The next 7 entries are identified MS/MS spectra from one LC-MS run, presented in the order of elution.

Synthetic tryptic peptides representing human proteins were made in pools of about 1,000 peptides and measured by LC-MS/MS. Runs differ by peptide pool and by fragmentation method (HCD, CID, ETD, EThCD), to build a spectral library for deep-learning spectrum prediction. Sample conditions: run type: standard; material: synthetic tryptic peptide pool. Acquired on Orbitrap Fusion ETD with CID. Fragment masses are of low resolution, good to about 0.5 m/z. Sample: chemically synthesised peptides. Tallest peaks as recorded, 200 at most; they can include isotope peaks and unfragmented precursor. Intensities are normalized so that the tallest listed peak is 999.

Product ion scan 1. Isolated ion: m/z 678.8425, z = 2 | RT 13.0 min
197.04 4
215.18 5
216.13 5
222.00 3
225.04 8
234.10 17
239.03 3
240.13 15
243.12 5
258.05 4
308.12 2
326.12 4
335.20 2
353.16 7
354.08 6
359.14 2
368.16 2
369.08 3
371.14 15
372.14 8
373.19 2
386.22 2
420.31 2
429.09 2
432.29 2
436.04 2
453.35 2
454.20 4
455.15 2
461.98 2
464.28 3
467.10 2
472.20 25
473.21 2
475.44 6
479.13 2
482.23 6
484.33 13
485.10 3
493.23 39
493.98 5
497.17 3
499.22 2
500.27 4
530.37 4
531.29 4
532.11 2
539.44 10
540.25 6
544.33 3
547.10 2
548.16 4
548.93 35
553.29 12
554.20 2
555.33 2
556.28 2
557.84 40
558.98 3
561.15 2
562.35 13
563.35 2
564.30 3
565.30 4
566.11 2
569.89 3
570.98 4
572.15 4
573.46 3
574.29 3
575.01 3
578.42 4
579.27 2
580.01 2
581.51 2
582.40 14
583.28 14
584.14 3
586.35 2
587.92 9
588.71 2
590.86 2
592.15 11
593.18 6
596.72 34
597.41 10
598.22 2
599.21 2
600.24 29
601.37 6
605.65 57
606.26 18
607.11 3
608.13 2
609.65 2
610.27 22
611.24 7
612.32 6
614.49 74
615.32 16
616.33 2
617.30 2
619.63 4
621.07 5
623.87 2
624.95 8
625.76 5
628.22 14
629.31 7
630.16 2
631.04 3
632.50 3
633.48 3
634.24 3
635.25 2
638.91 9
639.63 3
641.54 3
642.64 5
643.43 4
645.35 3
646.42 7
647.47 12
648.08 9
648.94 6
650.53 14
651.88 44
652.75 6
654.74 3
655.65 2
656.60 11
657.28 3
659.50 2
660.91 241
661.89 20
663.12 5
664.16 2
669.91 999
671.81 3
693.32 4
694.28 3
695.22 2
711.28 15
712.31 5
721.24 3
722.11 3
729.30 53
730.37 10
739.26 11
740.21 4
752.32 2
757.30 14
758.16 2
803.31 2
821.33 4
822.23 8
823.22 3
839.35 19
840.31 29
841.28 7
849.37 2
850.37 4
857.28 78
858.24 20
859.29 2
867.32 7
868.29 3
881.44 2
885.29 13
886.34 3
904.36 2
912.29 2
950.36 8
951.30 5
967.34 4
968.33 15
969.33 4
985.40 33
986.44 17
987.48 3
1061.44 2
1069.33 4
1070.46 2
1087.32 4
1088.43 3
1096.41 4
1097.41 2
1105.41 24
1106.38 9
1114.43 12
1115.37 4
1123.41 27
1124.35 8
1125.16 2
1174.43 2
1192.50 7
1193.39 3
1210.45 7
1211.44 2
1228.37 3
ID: ELEKQEQTHSK
Certainty: 0.99
Molecular formula: C56H93N17O22
Peak identities: 493.23 -> y8++ | 548.93 -> y9-H2O++ | 557.84 -> y9++ | 610.27 -> b5-H2O | 611.24 -> b5-H2O M+1 | 614.49 -> y10++ | 669.91 -> p-H2O++ | 840.31 -> y7-NH3 | 841.28 -> y7-NH3 M+1 | 985.40 -> y8 | 1105.41 -> b9-H2O | 1106.38 -> b9-H2O M+1 | 1123.41 -> b9 | 1124.35 -> b9 M+1

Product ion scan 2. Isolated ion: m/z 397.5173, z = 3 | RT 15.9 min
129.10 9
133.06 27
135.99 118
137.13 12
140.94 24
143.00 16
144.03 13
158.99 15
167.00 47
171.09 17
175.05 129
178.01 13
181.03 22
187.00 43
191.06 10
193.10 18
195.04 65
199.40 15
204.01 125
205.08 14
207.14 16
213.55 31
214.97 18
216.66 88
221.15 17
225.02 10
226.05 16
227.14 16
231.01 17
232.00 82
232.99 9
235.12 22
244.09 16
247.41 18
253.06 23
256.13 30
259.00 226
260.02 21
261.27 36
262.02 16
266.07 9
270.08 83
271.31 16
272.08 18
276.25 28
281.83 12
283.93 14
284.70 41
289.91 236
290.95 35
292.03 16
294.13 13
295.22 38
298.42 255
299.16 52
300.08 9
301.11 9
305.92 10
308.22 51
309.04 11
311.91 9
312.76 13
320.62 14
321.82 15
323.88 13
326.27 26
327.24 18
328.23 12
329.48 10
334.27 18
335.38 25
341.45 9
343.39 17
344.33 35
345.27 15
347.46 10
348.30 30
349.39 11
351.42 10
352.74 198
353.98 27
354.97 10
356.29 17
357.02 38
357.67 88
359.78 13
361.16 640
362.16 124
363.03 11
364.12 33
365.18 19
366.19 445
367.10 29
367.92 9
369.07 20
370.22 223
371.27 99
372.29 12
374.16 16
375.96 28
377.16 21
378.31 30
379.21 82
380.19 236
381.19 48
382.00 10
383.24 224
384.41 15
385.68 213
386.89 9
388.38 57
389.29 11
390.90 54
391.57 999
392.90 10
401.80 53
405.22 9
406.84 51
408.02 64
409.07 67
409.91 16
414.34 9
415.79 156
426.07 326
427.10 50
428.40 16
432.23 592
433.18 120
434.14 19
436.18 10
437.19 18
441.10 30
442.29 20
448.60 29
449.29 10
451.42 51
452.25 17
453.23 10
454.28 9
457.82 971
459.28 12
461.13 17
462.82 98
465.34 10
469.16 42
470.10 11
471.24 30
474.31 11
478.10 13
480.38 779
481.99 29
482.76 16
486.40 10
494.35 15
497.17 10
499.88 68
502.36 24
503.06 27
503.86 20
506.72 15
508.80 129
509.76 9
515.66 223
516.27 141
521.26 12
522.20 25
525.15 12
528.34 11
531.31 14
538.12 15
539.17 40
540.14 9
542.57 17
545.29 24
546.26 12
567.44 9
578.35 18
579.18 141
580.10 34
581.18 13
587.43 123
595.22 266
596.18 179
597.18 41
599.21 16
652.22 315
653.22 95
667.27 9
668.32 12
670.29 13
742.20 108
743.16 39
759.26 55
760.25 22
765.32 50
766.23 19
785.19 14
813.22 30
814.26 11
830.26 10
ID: C[Carbamidomethyl]AGHLGYAADR
Certainty: 0.99
Molecular formula: C49H75N17O16S
Peak identities: 135.99 -> Y immonium | 175.05 -> y1 | 204.01 -> a2 | 216.66 -> y4++ | 232.00 -> b2 | 270.08 -> b5++ | 298.42 -> y5++ or b6++ | 361.16 -> y3 | 362.16 -> y3 M+1 | 380.19 -> b7++ | 383.24 -> y7++ | 391.57 -> p-H2O+++ | 415.79 -> b8++ | 426.07 -> b4 | 427.10 -> b4 M+1 | 432.23 -> y4 | 433.18 -> y4 M+1 | 480.38 -> y9++ | 508.80 -> b10++ | 515.66 -> y10++ | 539.17 -> b5 | 540.14 -> b5 M+1 | 595.22 -> y5 | 652.22 -> y6 | 653.22 -> y6 M+1 | 759.26 -> b7 | 760.25 -> b7 M+1 | 765.32 -> y7 | 766.23 -> y7 M+1

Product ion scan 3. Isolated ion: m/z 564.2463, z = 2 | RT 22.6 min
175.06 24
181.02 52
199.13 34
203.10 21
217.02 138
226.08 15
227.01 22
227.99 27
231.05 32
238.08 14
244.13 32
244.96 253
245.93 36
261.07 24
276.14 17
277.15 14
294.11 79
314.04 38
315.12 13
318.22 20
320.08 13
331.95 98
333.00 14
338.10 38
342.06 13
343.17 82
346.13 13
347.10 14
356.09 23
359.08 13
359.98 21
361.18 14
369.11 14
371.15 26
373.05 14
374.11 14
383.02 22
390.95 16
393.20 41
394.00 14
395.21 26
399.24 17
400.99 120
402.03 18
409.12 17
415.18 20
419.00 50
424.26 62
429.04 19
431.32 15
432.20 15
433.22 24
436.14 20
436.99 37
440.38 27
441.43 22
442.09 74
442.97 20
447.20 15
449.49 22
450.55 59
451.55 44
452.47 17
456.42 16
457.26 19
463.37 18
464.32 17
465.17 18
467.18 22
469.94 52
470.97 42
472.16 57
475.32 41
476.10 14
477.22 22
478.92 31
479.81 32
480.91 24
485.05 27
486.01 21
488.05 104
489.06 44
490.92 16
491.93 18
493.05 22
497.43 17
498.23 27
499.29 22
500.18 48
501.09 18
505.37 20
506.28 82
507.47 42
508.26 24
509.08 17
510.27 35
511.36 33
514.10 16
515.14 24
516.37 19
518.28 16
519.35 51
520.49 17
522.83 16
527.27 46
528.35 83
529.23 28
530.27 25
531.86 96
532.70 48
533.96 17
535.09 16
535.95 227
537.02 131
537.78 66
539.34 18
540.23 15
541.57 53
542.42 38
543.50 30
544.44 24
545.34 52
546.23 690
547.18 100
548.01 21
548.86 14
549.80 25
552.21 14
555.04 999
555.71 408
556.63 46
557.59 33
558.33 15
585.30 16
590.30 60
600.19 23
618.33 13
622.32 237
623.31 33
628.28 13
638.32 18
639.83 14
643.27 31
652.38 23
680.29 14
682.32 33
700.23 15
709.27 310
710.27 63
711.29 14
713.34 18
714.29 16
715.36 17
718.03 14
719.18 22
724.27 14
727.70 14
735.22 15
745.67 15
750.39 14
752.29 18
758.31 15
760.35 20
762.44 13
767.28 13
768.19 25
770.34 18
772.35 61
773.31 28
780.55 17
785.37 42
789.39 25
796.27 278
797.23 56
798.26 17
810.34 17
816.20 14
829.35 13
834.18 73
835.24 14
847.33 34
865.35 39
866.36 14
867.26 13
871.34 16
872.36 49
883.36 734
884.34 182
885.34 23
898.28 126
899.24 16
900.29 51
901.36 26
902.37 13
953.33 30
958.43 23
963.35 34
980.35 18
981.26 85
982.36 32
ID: DESSSGGDVFK
Certainty: 0.99
Molecular formula: C46H70N12O21
Peak identities: 217.02 -> a2 | 227.01 -> b2-H2O | 244.96 -> b2 | 294.11 -> y2 | 314.04 -> b3-H2O | 331.95 -> b3 | 393.20 -> y3 | 394.00 -> y3 M+1 | 400.99 -> b4-H2O | 402.03 -> b4-H2O M+1 | 419.00 -> b4 | 488.05 -> b5-H2O | 489.06 -> b5-H2O M+1 | 555.04 -> p-H2O++ | 622.32 -> y6 | 623.31 -> y6 M+1 | 709.27 -> y7 | 710.27 -> y7 M+1 | 796.27 -> y8 | 797.23 -> y8 M+1 | 834.18 -> b9 | 835.24 -> b9 M+1 | 865.35 -> y9-H2O | 866.36 -> y9-H2O M+1 | 883.36 -> y9 | 884.34 -> y9 M+1 | 981.26 -> b10 | 982.36 -> b10 M+1

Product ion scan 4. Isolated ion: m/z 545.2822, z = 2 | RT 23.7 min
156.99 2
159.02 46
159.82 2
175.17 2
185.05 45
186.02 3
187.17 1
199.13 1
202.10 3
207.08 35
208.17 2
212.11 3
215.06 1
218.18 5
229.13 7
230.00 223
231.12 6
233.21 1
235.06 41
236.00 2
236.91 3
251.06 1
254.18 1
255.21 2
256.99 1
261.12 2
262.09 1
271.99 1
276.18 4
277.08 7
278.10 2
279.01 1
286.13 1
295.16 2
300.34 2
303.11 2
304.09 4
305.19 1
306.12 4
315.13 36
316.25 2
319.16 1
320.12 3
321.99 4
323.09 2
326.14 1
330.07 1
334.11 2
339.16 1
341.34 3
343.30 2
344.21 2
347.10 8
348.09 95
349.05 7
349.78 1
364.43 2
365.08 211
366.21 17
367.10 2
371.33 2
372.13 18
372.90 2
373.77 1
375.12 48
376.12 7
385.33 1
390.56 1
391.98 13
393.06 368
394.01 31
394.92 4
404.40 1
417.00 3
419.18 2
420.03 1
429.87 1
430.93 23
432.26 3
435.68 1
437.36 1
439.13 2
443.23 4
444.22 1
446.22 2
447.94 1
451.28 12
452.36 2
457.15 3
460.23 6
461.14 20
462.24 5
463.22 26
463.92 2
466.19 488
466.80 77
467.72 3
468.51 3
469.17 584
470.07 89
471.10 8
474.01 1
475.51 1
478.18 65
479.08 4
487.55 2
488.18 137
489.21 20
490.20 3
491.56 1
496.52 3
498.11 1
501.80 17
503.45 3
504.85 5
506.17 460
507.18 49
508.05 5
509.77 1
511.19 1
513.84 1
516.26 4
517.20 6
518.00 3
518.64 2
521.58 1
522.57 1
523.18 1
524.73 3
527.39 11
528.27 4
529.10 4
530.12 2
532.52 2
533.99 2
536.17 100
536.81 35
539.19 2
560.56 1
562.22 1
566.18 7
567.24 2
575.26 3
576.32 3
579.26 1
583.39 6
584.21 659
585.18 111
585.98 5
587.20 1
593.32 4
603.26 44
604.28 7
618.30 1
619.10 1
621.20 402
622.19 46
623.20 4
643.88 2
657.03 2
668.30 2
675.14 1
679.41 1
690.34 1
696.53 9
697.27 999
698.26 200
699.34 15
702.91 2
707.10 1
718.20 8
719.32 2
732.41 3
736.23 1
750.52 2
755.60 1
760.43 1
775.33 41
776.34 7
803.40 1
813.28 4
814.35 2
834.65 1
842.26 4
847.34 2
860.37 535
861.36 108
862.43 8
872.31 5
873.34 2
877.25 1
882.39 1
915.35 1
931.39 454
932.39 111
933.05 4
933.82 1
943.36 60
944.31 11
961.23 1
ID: SAAYLDPGPAK
Certainty: 0.99
Molecular formula: C49H76N12O16
Peak identities: 159.02 -> b2 | 230.00 -> b3 | 235.06 -> y5++ | 315.13 -> y3 | 365.08 -> a4 | 375.12 -> b4-H2O | 376.12 -> b4-H2O M+1 | 393.06 -> b4 | 394.01 -> b4 M+1 | 430.93 -> y8++ | 466.19 -> y9++ | 469.17 -> y5 | 470.07 -> y5 M+1 | 478.18 -> a5 | 488.18 -> b5-H2O | 489.21 -> b5-H2O M+1 | 506.17 -> b5 | 507.18 -> b5 M+1 | 536.17 -> p-H2O++ | 584.21 -> y6 | 585.18 -> y6 M+1 | 603.26 -> b6-H2O | 604.28 -> b6-H2O M+1 | 621.20 -> b6 | 622.19 -> b6 M+1 | 697.27 -> y7 | 698.26 -> y7 M+1 | 775.33 -> b8 | 776.34 -> b8 M+1 | 860.37 -> y8 | 861.36 -> y8 M+1 | 931.39 -> y9 | 932.39 -> y9 M+1 | 943.36 -> b10 | 944.31 -> b10 M+1

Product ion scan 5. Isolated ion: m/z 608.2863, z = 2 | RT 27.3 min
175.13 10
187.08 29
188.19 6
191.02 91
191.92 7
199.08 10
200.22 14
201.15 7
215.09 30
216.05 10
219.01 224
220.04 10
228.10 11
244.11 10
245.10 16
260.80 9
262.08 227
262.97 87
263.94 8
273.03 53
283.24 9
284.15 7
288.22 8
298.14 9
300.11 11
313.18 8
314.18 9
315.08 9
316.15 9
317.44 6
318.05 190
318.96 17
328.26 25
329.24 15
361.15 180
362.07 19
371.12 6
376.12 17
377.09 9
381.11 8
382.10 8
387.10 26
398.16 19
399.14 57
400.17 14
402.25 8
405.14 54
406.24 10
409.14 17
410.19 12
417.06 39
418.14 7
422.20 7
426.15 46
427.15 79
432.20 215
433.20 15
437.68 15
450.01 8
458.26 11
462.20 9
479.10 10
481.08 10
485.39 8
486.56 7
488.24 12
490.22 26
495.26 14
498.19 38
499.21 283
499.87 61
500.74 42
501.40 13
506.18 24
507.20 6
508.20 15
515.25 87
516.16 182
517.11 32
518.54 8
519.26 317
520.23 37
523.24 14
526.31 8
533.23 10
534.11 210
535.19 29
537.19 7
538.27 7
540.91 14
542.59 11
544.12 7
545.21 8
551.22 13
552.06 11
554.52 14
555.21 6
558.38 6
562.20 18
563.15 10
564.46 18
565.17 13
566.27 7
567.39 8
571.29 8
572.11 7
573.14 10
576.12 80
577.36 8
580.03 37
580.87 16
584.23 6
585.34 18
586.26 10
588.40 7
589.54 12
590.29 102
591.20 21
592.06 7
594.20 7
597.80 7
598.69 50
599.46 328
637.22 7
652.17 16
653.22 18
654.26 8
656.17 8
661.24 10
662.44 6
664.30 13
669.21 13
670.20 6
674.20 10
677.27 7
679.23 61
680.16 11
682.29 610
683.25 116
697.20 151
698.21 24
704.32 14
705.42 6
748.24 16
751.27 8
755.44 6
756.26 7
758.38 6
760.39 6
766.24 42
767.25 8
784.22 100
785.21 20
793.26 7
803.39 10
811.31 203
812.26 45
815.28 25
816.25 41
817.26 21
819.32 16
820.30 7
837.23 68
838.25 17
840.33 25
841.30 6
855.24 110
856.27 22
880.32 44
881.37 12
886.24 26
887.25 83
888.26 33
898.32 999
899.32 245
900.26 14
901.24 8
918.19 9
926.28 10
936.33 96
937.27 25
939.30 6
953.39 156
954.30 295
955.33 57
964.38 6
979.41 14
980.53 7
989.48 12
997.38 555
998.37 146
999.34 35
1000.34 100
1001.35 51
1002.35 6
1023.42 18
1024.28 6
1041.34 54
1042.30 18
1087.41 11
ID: SMVSEYSAVSR
Certainty: 0.99
Molecular formula: C50H82N14O19S
Peak identities: 191.02 -> a2 | 219.01 -> b2 | 262.08 -> y2 | 318.05 -> b3 | 361.15 -> y3 | 362.07 -> y3 M+1 | 387.10 -> b4-H2O | 405.14 -> b4 | 406.24 -> b4 M+1 | 432.20 -> y4 | 433.20 -> y4 M+1 | 499.21 -> y9++ | 506.18 -> a5 | 516.16 -> b5-H2O | 517.11 -> b5-H2O M+1 | 519.26 -> y5 | 520.23 -> y5 M+1 | 534.11 -> b5 | 535.19 -> b5 M+1 | 599.46 -> p-H2O++ | 679.23 -> b6-H2O | 680.16 -> b6-H2O M+1 | 682.29 -> y6 | 683.25 -> y6 M+1 | 697.20 -> b6 | 698.21 -> b6 M+1 | 766.24 -> b7-H2O | 767.25 -> b7-H2O M+1 | 784.22 -> b7 | 785.21 -> b7 M+1 | 811.31 -> y7 | 812.26 -> y7 M+1 | 837.23 -> b8-H2O | 838.25 -> b8-H2O M+1 | 855.24 -> b8 | 856.27 -> b8 M+1 | 880.32 -> y8-H2O | 881.37 -> y8-H2O M+1 | 898.32 -> y8 | 899.32 -> y8 M+1 | 936.33 -> b9-H2O | 937.27 -> b9-H2O M+1 | 954.30 -> b9 | 955.33 -> b9 M+1 | 997.38 -> y9 | 998.37 -> y9 M+1 | 1041.34 -> b10 | 1042.30 -> b10 M+1

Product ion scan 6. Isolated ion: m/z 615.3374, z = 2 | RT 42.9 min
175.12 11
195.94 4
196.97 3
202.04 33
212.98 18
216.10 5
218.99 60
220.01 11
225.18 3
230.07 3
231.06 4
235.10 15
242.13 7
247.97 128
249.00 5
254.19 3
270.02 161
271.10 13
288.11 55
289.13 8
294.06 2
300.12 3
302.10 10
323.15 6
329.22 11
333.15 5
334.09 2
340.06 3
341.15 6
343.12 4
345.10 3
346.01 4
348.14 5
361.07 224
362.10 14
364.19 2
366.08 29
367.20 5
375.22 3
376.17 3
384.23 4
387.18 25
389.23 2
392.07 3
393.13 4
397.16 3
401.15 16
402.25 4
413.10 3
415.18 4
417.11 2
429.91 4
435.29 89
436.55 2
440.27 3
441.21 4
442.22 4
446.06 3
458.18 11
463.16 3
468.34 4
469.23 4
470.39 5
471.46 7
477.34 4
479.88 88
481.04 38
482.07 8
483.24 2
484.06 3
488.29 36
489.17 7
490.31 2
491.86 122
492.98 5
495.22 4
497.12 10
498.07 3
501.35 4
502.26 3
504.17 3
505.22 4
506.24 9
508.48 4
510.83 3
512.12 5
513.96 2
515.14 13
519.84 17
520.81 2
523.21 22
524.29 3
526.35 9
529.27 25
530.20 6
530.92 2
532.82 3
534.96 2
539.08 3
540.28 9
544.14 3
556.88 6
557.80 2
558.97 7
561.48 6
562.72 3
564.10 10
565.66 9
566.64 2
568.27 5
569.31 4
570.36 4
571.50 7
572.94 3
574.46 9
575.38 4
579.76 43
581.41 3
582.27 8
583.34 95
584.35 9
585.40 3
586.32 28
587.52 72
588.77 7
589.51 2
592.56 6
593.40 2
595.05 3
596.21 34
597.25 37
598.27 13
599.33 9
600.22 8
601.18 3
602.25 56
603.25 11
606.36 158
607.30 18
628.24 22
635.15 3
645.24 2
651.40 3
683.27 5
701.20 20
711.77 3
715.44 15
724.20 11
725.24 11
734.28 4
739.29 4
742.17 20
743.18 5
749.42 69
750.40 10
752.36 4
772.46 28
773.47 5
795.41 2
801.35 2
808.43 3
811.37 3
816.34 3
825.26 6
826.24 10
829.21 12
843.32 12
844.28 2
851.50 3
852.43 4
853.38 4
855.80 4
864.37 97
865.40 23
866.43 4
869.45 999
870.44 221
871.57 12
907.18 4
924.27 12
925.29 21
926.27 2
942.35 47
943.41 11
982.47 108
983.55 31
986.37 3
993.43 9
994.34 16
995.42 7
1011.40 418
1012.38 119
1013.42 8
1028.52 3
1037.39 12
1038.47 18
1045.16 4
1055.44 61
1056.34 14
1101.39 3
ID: SC[Carbamidomethyl]LPGVSQLLR
Certainty: 0.99
Molecular formula: C52H92N16O16S
Peak identities: 247.97 -> b2 | 270.02 -> y2-H2O | 288.11 -> y2 | 361.07 -> b3 | 362.10 -> b3 M+1 | 435.29 -> y8++ | 491.86 -> y9++ | 529.27 -> y4 | 530.20 -> y4 M+1 | 596.21 -> b6-H2O | 606.36 -> p-H2O++ | 701.20 -> b7 | 772.46 -> y7 | 773.47 -> y7 M+1 | 869.45 -> y8 | 870.44 -> y8 M+1 | 925.29 -> b9-NH3 | 926.27 -> b9-NH3 M+1 | 942.35 -> b9 | 943.41 -> b9 M+1 | 982.47 -> y9 | 983.55 -> y9 M+1 | 1055.44 -> b10 | 1056.34 -> b10 M+1

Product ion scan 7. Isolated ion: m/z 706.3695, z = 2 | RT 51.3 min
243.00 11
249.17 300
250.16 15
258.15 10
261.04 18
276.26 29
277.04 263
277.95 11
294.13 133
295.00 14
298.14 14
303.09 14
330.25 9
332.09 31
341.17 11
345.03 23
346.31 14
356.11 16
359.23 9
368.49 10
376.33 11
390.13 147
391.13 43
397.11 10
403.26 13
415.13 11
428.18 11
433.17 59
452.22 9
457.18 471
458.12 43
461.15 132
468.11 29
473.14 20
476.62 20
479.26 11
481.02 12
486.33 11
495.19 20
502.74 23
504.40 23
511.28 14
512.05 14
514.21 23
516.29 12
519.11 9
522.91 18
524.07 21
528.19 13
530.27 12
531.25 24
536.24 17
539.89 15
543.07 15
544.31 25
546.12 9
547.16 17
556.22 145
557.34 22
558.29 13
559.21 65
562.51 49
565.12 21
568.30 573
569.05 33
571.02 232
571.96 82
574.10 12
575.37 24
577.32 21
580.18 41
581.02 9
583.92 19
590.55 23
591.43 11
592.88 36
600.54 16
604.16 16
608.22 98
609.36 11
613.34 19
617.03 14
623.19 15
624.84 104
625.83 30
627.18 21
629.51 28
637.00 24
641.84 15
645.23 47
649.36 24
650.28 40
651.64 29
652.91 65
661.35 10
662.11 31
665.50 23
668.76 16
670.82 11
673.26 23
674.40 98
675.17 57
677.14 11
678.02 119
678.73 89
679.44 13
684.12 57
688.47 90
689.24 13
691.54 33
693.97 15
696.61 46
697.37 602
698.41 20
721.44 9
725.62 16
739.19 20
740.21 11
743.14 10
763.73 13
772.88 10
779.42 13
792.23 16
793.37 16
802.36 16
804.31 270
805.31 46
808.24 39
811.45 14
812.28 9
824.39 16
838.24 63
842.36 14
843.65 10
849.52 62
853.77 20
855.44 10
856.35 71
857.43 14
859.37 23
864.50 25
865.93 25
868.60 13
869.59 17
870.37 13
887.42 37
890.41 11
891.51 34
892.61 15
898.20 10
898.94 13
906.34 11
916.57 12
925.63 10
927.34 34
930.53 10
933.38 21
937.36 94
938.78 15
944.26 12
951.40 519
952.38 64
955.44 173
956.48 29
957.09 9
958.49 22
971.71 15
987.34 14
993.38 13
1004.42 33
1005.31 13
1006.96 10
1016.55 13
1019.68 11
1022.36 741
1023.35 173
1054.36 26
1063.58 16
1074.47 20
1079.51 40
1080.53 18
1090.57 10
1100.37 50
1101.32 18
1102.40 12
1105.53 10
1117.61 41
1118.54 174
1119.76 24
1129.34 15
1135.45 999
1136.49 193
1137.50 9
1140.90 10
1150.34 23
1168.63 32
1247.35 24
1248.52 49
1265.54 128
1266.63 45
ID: YLLAM[Oxidation]TFVYFK
Certainty: 0.99
Molecular formula: C71H102N12O16S
Peak identities: 249.17 -> a2 | 277.04 -> b2 | 294.13 -> y2 | 390.13 -> b3 | 391.13 -> b3 M+1 | 433.17 -> a4 | 457.18 -> y3 | 458.12 -> y3 M+1 | 461.15 -> b4 | 556.22 -> y4 | 557.34 -> y4 M+1 | 568.30 -> y9++ | 580.18 -> a5 | 608.22 -> b5 | 609.36 -> b5 M+1 | 624.84 -> y10++ | 697.37 -> p-H2O++ | 804.31 -> y6 | 805.31 -> y6 M+1 | 838.24 -> b7-H2O | 856.35 -> b7 | 857.43 -> b7 M+1 | 933.38 -> y7-H2O | 937.36 -> b8-H2O | 951.40 -> y7 | 952.38 -> y7 M+1 | 955.44 -> b8 | 956.48 -> b8 M+1 | 1004.42 -> y8-H2O | 1005.31 -> y8-H2O M+1 | 1022.36 -> y8 | 1023.35 -> y8 M+1 | 1100.37 -> b9-H2O | 1101.32 -> b9-H2O M+1 | 1118.54 -> b9 | 1135.45 -> y9 | 1136.49 -> y9 M+1 | 1265.54 -> b10 | 1266.63 -> b10 M+1